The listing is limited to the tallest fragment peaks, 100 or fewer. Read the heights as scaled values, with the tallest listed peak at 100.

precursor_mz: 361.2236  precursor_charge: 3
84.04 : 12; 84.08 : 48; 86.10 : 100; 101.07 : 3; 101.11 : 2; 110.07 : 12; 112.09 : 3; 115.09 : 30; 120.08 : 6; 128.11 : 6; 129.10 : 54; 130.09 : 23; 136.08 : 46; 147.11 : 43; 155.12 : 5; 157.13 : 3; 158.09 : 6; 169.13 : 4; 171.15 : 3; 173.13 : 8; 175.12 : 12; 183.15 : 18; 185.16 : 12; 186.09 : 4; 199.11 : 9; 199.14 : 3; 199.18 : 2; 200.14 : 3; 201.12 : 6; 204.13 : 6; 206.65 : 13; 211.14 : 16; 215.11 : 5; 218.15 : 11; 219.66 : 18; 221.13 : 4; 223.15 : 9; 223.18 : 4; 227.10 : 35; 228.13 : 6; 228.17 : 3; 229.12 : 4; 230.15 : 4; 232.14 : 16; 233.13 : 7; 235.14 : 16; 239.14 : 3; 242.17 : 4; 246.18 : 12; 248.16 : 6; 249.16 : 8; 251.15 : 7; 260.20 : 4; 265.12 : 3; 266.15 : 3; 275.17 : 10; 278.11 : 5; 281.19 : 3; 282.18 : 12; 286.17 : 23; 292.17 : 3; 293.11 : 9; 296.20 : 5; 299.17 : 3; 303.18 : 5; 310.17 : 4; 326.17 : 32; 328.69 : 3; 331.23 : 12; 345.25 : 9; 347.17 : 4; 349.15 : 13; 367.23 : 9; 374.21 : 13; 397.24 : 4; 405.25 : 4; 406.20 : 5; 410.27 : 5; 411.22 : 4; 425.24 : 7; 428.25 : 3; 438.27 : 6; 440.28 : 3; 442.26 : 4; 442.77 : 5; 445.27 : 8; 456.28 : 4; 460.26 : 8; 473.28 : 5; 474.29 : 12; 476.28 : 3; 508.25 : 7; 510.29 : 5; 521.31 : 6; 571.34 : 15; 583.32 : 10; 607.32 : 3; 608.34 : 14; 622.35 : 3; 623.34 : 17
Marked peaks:
147.11 y1 +K
246.18 y2 +V
345.25 y3 +V
173.13 y3++
474.29 y4 +E
571.34 y5 +P
286.17 y5++
230.15 b2 +TK
440.28 b4 +PL
129.10 y1-H2O
130.09 y1-NH3
228.17 y2-H2O
456.28 y4-H2O
310.17 b3-NH3
282.18 int(PLA)
326.17 int(PEV)
410.27 int(KPLA)
411.22 int(LAPE)
425.24 int(PEVV)
84.04 imm. E-H2O
84.08 imm. K-NH3
86.10 imm. L/I
101.11 imm. K
Top candidate: TKPLAPEVVK, probability 99%
Molecular formula: C50H88N12O14 | Mass error: -4.9 ppm | Matched intensity: 41% | Bonds covered: 7 of 9 | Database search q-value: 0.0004 | Measured neutral mass: 1080.649 Da | Order not shown by the fragments: T1-K2, P3-L4

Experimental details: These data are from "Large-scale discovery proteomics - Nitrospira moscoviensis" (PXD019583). The biological source of the sample is Nitrospira moscoviensis. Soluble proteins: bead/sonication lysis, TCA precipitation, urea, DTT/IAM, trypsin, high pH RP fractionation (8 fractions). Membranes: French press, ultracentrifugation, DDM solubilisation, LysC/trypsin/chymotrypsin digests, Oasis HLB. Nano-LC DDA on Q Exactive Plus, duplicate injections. The sample: run type: fraction series; strain: M-1; genome: NZ_CP011801.1; material: cells; medium: NOB mineral salts medium with nitrite; setting: membrane bioreactor, steady state; extract: soluble protein fraction, high pH reversed-phase fractionated; fraction: high pH fraction 3. The digestion used trypsin.